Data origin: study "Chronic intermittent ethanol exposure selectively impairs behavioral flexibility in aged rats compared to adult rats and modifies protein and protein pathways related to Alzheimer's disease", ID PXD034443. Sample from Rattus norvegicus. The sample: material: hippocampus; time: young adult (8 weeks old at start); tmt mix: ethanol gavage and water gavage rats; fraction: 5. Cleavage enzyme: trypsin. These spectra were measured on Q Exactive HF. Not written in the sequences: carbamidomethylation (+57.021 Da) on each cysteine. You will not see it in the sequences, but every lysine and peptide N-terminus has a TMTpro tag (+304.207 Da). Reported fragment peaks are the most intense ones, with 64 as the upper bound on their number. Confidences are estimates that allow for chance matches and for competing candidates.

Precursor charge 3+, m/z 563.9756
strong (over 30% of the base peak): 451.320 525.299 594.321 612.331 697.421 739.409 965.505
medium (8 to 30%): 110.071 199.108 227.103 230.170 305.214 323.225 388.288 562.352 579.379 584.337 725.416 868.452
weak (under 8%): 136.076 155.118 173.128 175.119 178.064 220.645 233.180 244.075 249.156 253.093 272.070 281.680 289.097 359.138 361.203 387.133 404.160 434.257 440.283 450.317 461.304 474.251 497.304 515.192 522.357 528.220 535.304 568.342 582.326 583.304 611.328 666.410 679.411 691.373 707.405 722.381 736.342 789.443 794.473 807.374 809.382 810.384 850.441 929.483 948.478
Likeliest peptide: GYSIPECQK [99%]
Precursor error: -0.2 ppm; Share of listed intensity explained: 80%; Backbone bonds with an ion: 7 of 8; Neutral mass: 1688.905 Da; Order not fixed by the main ion series: G1-Y2
Assigned peaks:
b3: 612.331
y5: 965.505
y3: 739.409
y1: 451.320
a4: 697.421
b2: 525.299
b3-18: 594.321
a3: 584.337
b4: 725.416
y2: 579.379
internal PE: 227.103
internal PE-28: 199.108
y4: 868.452
y2-17: 562.352
tag ion: 305.214
internal PEC: 387.133
y3-17: 722.381
y5-17: 948.478
b4-18: 707.405
y4-18: 850.441
internal CQ: 289.097
internal PECQ: 515.192
y5-18(2+): 474.251
a2: 497.304
y2-17(2+): 281.680
immonium Y: 136.076